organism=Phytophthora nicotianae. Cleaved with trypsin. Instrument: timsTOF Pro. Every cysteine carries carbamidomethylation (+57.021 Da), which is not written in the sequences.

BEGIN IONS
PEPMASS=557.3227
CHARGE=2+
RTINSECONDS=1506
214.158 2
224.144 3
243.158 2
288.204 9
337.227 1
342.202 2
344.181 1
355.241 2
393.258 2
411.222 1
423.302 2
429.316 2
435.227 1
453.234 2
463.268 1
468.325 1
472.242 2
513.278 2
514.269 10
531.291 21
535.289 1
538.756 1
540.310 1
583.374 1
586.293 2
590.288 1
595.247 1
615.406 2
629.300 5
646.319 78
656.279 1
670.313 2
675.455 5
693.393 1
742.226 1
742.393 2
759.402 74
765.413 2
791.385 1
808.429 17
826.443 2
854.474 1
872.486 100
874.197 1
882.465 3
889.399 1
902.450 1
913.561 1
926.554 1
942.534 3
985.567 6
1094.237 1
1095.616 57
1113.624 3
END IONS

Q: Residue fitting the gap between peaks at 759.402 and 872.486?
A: The interval measures 113.084 and matches leucine or isoleucine (L/I), residue mass 113.084.

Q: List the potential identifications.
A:
1. QILIDQDLR: almost certain

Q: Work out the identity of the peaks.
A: 214.158 = a2 | 288.204 = y2 | 337.227 = b3-H2O | 342.202 = internal LID | 355.241 = b3 | 468.325 = b4 | 513.278 = y4-H2O | 514.269 = y4-NH3 | 531.291 = y4 | 629.300 = y5-NH3 | 646.319 = y5 | 693.393 = b6-H2O | 759.402 = y6 | 808.429 = b7-H2O | 826.443 = b7 | 854.474 = y7-H2O | 872.486 = y7 | 985.567 = y8 | 1113.624 = precursor

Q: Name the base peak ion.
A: mz=872.486; ion=y7; description=the last 7 residues (LIDQDLR), charge 1+

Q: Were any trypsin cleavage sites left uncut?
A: Missed cleavages: none.